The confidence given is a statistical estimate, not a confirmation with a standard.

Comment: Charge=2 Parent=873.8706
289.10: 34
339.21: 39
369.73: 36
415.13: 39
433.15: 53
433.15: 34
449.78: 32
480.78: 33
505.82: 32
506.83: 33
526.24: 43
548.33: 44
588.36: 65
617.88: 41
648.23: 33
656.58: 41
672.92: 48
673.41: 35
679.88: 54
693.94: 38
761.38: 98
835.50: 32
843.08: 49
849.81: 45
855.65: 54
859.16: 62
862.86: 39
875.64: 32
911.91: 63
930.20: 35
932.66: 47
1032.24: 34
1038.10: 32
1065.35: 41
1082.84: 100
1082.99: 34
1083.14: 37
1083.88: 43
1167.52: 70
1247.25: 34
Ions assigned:
y9	761.38
y13	1167.52
b4-18	415.13
ID: (ac)-MDSGFGSDFGGTGGGKLD
Est. probability: 60%
Observed mass: 1745.727 Da

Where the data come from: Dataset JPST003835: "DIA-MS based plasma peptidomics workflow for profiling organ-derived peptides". The analysed material came from Mus musculus. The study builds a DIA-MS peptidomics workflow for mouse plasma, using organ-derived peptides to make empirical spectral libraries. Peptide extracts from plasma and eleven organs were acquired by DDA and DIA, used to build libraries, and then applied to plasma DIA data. Experimental condition: material: liver; extract: endogenous peptide extract. Digestion protocol: none (no protease). These spectra were measured on timsTOF HT.